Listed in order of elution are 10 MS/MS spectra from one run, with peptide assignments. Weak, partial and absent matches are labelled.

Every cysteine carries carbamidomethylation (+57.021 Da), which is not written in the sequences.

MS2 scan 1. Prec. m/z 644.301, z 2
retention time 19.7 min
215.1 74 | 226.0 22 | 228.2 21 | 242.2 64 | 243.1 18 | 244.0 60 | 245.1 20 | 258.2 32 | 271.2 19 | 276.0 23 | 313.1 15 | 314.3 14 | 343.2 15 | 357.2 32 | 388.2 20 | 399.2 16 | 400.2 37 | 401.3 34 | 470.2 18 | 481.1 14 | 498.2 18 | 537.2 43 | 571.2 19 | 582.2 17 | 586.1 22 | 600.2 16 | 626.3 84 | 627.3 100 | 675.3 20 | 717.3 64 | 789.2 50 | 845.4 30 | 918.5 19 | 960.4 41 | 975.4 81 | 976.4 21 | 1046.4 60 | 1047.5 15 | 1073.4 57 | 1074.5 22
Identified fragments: -
Rank 1: unassigned

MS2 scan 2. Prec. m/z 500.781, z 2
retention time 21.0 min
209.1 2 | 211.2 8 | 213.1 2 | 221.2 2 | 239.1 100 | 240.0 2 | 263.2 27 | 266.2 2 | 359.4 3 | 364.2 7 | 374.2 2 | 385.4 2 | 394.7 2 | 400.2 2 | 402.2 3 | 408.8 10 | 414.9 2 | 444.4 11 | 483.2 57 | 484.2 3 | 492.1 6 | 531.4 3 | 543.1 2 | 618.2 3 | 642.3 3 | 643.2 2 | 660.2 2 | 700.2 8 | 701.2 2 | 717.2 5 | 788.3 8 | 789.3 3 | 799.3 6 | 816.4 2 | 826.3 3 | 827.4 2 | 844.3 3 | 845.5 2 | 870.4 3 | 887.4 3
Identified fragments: -
Rank 1: unknown

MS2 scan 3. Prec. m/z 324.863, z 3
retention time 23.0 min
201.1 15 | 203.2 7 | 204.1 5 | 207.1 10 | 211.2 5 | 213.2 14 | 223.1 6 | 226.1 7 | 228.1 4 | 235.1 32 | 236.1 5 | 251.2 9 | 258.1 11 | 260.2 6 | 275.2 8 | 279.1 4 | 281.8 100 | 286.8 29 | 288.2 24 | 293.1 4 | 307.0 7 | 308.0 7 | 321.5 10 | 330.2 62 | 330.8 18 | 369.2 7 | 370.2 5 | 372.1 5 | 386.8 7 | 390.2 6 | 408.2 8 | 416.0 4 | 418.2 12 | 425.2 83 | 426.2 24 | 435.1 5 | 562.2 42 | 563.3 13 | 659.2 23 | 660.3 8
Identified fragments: y2 +LR (288.2); y3 +H (425.2); y3++ (213.2); y4 +H (562.2); y4++ (281.8); y5 +P (659.2); y5++ (330.2); y6++ +L (386.8); y6+++ (258.1); b2 +SL (201.1); b5++ +LPH (275.2); y3-NH3 (408.2); y3 M+1 (426.2); y4 M+1 (563.3); y5 M+1 (660.3)
Rank 1: SLLPHHLR
Confidence in the match: 0.90
Elemental formula: C44H73N15O10 | Backbone bonds with an ion: 5 of 7 | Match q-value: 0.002

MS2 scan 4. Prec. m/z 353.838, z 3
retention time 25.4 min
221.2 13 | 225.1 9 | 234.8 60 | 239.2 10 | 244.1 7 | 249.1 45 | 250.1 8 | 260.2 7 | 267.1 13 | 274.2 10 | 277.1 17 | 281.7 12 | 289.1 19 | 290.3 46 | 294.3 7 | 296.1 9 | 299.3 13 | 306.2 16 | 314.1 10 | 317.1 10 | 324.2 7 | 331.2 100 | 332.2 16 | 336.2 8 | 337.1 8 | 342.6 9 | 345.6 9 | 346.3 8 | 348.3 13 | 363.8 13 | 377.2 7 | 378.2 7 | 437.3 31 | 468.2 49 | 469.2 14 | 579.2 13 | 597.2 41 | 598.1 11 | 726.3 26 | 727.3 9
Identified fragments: y2 +VR (274.2); y3 +G (331.2); y4 +H (468.2); y4++ (234.8); y5 +E (597.2); y5++ (299.3); y6 +E (726.3); y6++ (363.8); y7++ +F (437.3); y3-NH3 (314.1); y4 M+1 (469.2); y5 M+1 (598.1); y6 M+1 (727.3)
Rank 1: WFEEHGVR
Confidence in the match: 0.95
Elemental formula: C49H66N14O13 | Backbone bonds with an ion: 6 of 7 | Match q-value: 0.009

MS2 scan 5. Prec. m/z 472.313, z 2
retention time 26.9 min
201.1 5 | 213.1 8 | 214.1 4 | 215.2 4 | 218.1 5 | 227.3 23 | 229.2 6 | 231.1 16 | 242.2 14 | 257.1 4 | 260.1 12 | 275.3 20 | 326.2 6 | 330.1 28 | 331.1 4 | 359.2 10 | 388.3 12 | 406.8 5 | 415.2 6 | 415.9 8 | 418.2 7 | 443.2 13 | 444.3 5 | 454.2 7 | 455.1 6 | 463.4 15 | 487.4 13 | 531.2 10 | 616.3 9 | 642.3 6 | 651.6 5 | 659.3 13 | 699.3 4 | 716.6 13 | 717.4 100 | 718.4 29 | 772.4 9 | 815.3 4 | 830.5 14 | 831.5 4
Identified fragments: y2 +KK (275.3); y3 +I (388.3); y4 +V (487.4); y5 +E (616.3); y6 +T (717.4); y6++ (359.2); y7 +I (830.5); y7++ (415.9); b2 +LI (227.3); y2-H2O (257.1); precursor-H2O++ (463.4); y6 M+1 (718.4); y7 M+1 (831.5)
Rank 1: LITEVIKK
Confidence in the match: 0.95
Elemental formula: C44H82N10O12 | Backbone bonds with an ion: 6 of 7 | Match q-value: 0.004

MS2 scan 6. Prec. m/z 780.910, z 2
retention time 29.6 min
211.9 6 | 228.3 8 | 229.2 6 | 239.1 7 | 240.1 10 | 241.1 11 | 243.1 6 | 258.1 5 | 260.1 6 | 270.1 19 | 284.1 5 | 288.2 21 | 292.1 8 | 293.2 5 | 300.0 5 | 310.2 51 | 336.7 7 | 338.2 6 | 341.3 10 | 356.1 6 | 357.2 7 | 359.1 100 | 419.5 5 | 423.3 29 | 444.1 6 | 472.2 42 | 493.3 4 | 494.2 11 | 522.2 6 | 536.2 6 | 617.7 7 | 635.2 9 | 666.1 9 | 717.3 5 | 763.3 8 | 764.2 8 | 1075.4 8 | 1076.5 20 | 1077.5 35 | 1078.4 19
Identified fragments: -
Rank 1: unidentified

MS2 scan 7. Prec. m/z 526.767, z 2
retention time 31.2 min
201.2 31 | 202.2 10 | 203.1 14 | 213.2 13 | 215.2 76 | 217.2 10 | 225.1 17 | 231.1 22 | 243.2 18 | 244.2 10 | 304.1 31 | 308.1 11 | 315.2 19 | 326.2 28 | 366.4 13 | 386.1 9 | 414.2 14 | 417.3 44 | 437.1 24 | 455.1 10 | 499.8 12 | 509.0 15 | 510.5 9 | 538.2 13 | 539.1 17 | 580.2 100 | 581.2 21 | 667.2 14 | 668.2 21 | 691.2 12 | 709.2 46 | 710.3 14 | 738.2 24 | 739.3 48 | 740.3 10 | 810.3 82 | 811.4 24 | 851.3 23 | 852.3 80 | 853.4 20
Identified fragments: y2 +ER (304.1); y3 +I (417.3); y4 +Y (580.2); y5 +E (709.2); y6 +T (810.3); b2 +EL (243.2); y5-H2O (691.2); b2-H2O (225.1); b3-H2O (326.2); b4-H2O (455.1); a2 (215.2); y4 M+1 (581.2); y5 M+1 (710.3); y6 M+1 (811.4)
Rank 1: ELTEYIER
Confidence in the match: 0.95
Elemental formula: C46H73N11O17 | Backbone bonds with an ion: 5 of 7 | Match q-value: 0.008

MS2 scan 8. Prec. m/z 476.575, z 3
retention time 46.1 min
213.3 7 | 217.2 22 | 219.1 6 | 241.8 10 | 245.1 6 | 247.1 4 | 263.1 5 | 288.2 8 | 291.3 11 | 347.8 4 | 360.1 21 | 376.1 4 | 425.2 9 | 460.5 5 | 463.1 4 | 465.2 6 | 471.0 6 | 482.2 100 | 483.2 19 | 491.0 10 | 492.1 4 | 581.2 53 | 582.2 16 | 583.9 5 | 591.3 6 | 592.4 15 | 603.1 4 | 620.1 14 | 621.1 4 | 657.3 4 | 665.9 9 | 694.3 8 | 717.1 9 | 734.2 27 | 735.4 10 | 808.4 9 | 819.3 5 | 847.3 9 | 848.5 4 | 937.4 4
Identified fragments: y2 +IR (288.2); y3 +H (425.2); y3++ (213.3); y4 +G (482.2); y4++ (241.8); y5 +V (581.2); y5++ (291.3); y6 +L (694.3); y6++ (347.8); y7 +N (808.4); y8 +E (937.4); y10++ +DM (592.4); y11++ +F (665.9); b2 +PF (245.1); b3 +D (360.1); b4 +M (491.0); b5 +E (620.1); b6 +N (734.2); b7 +L (847.3); b6-NH3 (717.1); a4 (463.1); y4 M+1 (483.2); b4 M+1 (492.1); y5 M+1 (582.2); b5 M+1 (621.1); b6 M+1 (735.4); b7 M+1 (848.5)
Rank 1: PFDMENLVGHIR
Confidence in the match: 0.90
Elemental formula: C63H98N18O18S | Backbone bonds with an ion: 10 of 11

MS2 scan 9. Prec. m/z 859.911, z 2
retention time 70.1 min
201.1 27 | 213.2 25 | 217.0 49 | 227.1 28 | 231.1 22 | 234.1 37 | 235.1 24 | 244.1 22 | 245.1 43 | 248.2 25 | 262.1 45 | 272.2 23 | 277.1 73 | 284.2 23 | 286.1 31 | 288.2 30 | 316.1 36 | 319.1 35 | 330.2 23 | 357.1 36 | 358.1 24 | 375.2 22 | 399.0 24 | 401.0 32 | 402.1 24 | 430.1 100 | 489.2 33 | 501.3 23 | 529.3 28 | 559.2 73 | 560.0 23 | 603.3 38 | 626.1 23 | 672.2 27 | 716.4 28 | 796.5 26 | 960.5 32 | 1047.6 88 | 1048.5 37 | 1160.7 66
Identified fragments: -
Rank 1: no reliable match

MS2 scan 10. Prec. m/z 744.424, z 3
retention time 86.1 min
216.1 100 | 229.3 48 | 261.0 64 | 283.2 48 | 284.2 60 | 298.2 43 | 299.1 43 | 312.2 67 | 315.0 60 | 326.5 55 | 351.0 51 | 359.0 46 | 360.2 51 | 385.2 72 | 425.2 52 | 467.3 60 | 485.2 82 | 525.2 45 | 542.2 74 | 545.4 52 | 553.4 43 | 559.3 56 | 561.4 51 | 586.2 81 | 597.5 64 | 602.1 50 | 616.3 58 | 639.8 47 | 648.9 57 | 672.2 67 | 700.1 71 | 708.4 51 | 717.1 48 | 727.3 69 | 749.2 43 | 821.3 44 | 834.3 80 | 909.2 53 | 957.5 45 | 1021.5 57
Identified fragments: -
Rank 1: no reliable match

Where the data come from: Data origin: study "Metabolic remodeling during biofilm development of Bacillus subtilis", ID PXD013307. Sample organism: Bacillus subtilis subsp. subtilis NCIB 3610 = ATCC 6051 = DSM 10. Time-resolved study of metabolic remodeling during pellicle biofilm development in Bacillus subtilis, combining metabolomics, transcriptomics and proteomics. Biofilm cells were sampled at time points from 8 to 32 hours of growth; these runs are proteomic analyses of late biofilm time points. Enzyme: trypsin. Peptides were fragmented with HCD. MS2 resolution: low (0.5 m/z tolerance).